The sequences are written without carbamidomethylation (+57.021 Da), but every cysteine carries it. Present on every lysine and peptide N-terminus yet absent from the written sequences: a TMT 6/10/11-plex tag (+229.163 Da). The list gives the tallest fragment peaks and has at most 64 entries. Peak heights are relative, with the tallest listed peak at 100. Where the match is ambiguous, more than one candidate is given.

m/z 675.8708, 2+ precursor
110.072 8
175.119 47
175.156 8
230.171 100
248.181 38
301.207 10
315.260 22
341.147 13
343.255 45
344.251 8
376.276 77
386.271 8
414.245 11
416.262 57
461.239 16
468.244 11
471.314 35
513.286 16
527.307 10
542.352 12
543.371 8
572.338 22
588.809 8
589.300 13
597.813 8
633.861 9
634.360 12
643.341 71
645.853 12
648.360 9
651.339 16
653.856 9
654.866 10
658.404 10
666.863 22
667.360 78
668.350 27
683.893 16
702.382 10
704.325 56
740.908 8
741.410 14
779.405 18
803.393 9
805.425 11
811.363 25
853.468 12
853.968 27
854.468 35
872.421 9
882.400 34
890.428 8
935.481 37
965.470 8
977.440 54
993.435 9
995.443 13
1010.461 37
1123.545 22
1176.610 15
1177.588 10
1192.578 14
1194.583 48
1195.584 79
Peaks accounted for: y1 +R = 175.12, y3 +LQ = 416.26, y6 +TFD = 779.41, y8 +AD = 965.47, b1 +R = 386.27, b3 +AD = 572.34, b6 +TFD = 935.48, b6++ = 468.24, b8++ +LQ = 588.81, p-H2O++ = 666.86, p-NH3++ = 667.36, intact tag = 230.17
Possible sequences: {"RADTFDLQR": "80%", "none of these": "20%"}
Neutral mass: 1349.727 Da
Apparently also in the isolation window: QLCACDK [z=2] - y1 = 376.28, b2 = 471.31, y3 = 651.34, b4 = 702.38, y5 = 882.40, b6 = 977.44

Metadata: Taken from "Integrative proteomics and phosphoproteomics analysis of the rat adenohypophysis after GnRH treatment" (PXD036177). The material is from Rattus norvegicus. Cleaved with trypsin. Instrument and fragmentation method: Q Exactive HF, HCD.